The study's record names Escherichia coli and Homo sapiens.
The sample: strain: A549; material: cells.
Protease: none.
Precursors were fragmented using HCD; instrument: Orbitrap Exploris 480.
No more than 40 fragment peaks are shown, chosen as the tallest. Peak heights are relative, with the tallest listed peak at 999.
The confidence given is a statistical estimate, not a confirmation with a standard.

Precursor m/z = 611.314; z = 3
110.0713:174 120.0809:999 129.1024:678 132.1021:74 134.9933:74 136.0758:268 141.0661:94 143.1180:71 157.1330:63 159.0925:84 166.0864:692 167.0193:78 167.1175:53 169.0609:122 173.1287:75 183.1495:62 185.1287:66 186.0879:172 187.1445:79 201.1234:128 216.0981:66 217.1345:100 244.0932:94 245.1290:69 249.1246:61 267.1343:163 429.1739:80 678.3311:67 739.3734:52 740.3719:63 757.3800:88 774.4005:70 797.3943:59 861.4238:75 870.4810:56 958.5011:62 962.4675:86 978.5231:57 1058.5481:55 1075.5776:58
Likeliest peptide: ANNELKSLTSKFMTTF
Reliability: high
Next best: none
Mods: none | Molecular formula: C81H130N20O26S | Theoretical neutral mass: 1830.9186 Da | Bond coverage: 8 of 15 | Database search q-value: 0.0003 | Protein match: Leucine-rich repeat-containing protein 20 (LRRC20, Q8TCA0) | Location: 58-73 | Species: Homo sapiens | Order not fixed by the main ion series: A1-N2, N3-E4, L5-S7, K11-T14
Peak assignments:
120.0809: immonium F
166.0864: y1
169.0609: b2-NH3
173.1287: internal-SL-CO
186.0879: b2
201.1234: internal-SL
216.0981: internal-NE-CO
244.0932: internal-NE
249.1246: y2-H2O
267.1343: y2
429.1739: b4
739.3734: b7-H2O
757.3800: b7
861.4238: y7
870.4810: b8
962.4675: y8
1058.5481: b10